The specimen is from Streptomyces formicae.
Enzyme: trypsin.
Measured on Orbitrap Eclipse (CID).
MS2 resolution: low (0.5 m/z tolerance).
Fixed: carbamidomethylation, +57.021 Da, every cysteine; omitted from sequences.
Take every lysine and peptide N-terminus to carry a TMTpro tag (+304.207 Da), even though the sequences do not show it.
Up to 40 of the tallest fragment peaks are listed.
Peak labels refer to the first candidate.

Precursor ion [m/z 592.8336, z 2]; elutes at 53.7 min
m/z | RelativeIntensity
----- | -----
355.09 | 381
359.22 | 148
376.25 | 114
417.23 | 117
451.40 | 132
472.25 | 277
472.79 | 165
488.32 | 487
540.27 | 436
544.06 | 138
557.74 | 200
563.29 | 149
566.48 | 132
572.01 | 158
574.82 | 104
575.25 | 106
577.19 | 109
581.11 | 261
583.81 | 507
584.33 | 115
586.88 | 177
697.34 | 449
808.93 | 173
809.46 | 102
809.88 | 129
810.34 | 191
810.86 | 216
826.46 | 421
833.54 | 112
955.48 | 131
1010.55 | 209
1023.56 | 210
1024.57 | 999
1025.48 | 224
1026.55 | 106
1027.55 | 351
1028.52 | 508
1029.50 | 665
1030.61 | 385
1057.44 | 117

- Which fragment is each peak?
  m/z 583.81: precursor-H2O 2+
m/z 488.32: y4
m/z 697.34: b4
m/z 826.46: b5
m/z 1010.55: b7
m/z 359.22: y3
m/z 376.25: b1
m/z 809.46: y7

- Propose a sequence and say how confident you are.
  ASYAELAR [99%]